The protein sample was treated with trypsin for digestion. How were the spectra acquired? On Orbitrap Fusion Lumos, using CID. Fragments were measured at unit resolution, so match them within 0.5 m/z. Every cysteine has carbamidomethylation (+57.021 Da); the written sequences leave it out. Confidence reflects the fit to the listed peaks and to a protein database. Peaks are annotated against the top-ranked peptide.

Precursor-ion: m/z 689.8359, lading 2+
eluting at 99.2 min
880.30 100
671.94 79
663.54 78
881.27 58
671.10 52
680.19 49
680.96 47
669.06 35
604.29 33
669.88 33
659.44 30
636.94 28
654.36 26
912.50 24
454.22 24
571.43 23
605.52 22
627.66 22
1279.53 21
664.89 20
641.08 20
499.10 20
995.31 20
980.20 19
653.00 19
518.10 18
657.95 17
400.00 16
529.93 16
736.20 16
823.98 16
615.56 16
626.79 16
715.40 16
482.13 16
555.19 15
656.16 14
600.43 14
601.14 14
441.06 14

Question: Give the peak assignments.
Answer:
m/z 441.06: y3 +FFK
m/z 604.29: y4 +Y
m/z 880.30: y6 +FE
m/z 1279.53: y10
m/z 400.00: b4
m/z 499.10: b5 +V
m/z 482.13: b5-NH3
m/z 881.27: y6+i

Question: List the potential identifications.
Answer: VGENVFEYFFK, probability 0.99

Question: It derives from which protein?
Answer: Uncharacterized protein (PMACD_LOCUS5127, A0A821QN58, Pieris macdunnoughi), residues 35 to 45.

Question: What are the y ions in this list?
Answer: y3, y4, y6 and y10.

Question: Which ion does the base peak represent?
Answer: The peak at m/z 880.30 is assigned to y6, which represents the last 6 residues (FEYFFK), charge 1+.

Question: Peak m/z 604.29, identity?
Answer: mz=604.29; ion=y4; description=the last 4 residues (YFFK), charge 1+